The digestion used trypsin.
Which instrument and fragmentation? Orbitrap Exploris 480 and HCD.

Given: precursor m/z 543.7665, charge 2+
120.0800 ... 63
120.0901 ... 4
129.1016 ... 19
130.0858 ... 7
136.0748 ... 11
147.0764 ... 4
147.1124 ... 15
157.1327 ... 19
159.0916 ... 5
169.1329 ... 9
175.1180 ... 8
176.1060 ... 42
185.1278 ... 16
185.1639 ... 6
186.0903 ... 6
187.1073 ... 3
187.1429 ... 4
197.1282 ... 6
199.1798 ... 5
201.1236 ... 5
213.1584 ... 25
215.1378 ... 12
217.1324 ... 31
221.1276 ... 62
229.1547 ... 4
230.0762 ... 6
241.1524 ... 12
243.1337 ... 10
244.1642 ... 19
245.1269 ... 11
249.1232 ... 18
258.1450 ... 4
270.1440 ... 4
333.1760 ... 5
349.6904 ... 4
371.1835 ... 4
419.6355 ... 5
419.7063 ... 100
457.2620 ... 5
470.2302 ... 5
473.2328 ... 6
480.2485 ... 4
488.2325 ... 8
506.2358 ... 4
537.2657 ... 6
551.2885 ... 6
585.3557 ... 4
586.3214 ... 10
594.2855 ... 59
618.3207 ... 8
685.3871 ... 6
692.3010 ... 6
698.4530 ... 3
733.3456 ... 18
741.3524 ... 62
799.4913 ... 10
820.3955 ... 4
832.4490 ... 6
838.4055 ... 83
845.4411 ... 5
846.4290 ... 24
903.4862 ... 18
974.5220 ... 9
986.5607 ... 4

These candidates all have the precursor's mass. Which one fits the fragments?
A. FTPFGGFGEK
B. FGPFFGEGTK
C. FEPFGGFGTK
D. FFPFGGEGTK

A; FTPFGGFGEK. How many b and y ions match? 11 for A, 2 for B, 2 for C and 2 for D.

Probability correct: 0.99
Matched peaks: 419.7063 = y8 2+ | 838.4055 = y8 | 120.0800 = imm F | 741.3524 = y7 | 221.1276 = a2 | 594.2855 = y6 | 217.1324 = int PF-CO | 129.1016 = y1-H2O | 249.1232 = b2 | 147.1124 = y1 | 245.1269 = int PF | 130.0858 = y1-NH3 | 537.2657 = y5 | 470.2302 = y9 2+ | 333.1760 = y3 | 371.1835 = y7 2+ | 820.3955 = y8-H2O | 258.1450 = y2-H2O | 480.2485 = y4 | 506.2358 = int PFGGF